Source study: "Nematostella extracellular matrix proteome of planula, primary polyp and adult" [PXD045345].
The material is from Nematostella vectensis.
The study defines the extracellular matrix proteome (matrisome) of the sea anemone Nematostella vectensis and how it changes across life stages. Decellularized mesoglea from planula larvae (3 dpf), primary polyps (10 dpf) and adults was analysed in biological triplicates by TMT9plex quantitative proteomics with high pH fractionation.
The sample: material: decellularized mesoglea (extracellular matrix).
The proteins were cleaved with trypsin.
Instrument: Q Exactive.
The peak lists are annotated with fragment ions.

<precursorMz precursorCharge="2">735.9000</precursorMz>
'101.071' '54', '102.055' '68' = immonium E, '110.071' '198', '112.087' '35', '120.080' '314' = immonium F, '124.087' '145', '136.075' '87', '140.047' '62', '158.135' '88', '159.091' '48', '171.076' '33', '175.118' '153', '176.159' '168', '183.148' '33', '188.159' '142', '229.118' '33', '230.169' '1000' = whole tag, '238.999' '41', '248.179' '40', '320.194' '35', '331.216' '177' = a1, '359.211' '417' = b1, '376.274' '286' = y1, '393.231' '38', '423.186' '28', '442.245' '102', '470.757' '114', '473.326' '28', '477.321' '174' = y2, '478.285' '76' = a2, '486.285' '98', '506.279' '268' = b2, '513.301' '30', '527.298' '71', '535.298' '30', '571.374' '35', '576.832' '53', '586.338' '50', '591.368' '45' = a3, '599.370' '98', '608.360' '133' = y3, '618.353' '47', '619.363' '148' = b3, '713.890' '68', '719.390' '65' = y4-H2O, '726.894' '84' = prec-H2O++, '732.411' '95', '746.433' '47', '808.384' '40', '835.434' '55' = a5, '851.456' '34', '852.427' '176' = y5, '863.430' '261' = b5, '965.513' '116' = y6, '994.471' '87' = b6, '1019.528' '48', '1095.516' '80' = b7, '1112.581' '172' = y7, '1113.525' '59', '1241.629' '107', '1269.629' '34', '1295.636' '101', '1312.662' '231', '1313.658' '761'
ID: [+229.1629]-EFLDEMTK[+229.1629]
Estimated confidence: firm, 99%
Modified residues: a TMT 6/10/11-plex tag on the N-terminus and a TMT 6/10/11-plex tag on K8; Molecular formula: C60[13C]8H109N11[15N]2O20S; Calculated mass: 1469.7842 Da; Mass error: +0.9 ppm; Share of listed intensity explained: 52%; Bond coverage: 6 of 7; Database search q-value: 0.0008; Protein: TOM1-like protein 2 (NEMVEDRAFT_v1g100273, A7S0W4); Location: 94-101; Protein's organism: Nematostella vectensis; Measured neutral mass: 1469.785 Da